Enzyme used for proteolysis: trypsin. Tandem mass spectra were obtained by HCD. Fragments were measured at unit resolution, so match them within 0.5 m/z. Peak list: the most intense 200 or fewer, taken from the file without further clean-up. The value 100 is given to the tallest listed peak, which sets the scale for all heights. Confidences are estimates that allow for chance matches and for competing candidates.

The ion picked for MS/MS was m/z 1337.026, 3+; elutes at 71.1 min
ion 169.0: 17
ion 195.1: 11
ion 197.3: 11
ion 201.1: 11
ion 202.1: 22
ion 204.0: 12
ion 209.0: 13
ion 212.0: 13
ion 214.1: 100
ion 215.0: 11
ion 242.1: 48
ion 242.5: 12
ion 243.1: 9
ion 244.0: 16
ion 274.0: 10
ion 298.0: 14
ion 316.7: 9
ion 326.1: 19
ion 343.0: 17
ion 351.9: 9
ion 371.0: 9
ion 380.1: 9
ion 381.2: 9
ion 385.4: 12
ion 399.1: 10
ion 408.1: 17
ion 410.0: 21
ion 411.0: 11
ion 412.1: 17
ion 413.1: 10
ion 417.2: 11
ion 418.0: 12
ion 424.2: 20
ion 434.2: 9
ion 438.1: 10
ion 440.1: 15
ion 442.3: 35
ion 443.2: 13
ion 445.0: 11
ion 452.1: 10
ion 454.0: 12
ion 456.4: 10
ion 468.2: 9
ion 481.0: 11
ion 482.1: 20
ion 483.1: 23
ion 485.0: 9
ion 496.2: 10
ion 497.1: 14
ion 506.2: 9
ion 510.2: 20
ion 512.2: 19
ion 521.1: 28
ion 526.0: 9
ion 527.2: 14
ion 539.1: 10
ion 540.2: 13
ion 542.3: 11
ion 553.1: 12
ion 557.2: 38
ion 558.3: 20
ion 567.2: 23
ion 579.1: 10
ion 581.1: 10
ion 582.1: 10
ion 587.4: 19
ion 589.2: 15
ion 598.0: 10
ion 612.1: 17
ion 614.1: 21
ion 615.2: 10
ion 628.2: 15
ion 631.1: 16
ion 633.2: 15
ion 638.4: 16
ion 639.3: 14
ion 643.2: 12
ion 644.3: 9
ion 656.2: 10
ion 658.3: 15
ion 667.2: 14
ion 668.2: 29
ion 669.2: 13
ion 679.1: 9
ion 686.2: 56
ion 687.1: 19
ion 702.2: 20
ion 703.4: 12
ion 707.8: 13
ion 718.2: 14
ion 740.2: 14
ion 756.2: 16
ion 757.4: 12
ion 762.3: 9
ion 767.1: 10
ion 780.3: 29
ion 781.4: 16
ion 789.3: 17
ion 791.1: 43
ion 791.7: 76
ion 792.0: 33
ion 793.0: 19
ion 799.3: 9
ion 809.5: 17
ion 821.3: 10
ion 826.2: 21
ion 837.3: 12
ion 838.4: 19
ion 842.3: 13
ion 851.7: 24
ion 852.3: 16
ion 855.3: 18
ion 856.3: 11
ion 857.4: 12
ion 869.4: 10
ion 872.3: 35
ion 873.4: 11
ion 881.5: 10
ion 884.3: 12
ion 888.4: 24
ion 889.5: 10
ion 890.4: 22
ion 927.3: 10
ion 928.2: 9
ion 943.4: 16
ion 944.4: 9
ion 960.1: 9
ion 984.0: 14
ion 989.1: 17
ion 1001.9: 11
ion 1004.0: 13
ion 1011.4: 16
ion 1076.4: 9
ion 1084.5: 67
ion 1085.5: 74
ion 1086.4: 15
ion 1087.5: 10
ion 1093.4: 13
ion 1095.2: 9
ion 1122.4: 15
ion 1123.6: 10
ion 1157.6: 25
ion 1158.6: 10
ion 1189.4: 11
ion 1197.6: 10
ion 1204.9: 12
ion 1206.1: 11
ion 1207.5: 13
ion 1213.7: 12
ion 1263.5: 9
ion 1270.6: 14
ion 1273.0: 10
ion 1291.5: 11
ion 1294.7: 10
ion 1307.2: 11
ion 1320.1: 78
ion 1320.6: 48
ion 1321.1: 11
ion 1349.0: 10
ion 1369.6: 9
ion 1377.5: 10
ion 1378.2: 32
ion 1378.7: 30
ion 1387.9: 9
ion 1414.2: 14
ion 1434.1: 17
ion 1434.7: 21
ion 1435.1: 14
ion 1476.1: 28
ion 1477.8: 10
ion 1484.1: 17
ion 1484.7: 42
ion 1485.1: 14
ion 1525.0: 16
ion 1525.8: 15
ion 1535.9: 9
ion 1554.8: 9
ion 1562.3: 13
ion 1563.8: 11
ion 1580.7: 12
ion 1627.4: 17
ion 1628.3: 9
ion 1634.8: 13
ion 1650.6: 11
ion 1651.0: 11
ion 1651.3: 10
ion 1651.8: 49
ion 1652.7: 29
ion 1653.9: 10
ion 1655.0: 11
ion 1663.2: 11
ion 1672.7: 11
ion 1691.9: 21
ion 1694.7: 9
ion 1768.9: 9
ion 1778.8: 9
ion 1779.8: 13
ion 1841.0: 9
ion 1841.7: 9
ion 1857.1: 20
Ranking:
  [Carbamidomethyl]-AISNNEADAVTLDGGLVYEAGLKPNNLKPVVAEFHGTK - 0.40
Peak labels:
y4: 442.3
y5: 589.2
y7: 789.3
y8: 888.4
y10: 1084.5
y25(2+): 1320.1
y28(2+): 1484.7
y35(2+): 1841.0
b2: 242.1
b5: 557.2
b6: 686.2
b8: 872.3
b9: 943.4
y4-H2O: 424.2
b5-NH3: 540.2
b16-H2O: 1580.7
a2: 214.1
b6 isotope: 687.1
b8 isotope: 873.4
y8 isotope: 889.5
b9 isotope: 944.4